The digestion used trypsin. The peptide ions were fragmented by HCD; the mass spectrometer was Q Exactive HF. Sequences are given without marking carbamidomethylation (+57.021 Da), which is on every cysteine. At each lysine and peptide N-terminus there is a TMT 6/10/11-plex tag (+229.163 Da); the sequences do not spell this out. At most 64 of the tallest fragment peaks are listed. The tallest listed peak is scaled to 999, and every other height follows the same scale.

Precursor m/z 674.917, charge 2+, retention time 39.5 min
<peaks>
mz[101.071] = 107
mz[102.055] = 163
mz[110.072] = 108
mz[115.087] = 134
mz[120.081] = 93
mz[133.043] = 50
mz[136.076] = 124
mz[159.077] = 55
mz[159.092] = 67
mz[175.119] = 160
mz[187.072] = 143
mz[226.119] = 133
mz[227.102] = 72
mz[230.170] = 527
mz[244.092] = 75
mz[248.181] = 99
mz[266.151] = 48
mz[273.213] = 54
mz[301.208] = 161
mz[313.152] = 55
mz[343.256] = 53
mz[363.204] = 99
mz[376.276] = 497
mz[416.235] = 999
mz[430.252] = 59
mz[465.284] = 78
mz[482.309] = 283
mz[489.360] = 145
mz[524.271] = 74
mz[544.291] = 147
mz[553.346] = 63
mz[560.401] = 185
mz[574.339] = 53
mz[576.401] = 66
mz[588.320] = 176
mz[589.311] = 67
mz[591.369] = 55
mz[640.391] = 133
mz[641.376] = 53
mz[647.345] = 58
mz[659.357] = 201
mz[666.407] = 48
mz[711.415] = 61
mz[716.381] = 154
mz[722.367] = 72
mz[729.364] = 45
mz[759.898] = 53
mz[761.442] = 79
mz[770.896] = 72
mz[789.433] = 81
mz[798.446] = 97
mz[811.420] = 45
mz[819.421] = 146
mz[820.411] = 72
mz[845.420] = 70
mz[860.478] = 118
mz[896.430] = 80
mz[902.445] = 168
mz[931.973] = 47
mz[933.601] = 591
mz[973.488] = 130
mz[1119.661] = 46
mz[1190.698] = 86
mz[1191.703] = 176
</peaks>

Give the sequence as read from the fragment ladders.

Given a precursor m/z of 674.917 and a charge of 2+, the neutral mass equals 1347.819 Da.

Stepping through the y ions from the C-terminus, beginning from water plus a proton (19.018):
y1 376.276: +357.258 = K(+229.16)
y2 489.360: +113.084 = L/I
y3 560.401: +71.041 = A
y? 933.601: +373.200 = a gap (residues unknown)
Going from the last y ion to the whole peptide (MH+): 415.23 = a gap that could be W, or A + D, or E + G, after taking off the terminal +229.16

b series, read from the N-terminus, beginning at a proton (1.007):
b1 301.208: +300.201 = A with the terminal +229.16
b2 416.235: +115.027 = D
b? 789.433: +373.198 = a gap (residues unknown)
b? 860.478: +71.045 = A
From the final b ion to the full peptide (MH+, water subtracted): 470.34 = a gap that could be K(+229.16) + L/I

Sequence with mass gaps: AD<gap 373.198>ALK. Any L could be I.

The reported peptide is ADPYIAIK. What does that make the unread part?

373.198 Da is PYI, whose residues add up to 373.200.
Total: 1347.817 Da calculated, 1347.819 Da from the precursor.

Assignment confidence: 0.95
Annotation: 376.276 y1; 489.360 y2; 560.401 y3; 933.601 y6; 301.208 b1; 416.235 b2; 789.433 b5; 860.478 b6; 273.213 a1; 761.442 a5; 666.407 precursor-NH3^2; 136.076 Y immonium; 230.170 tag ion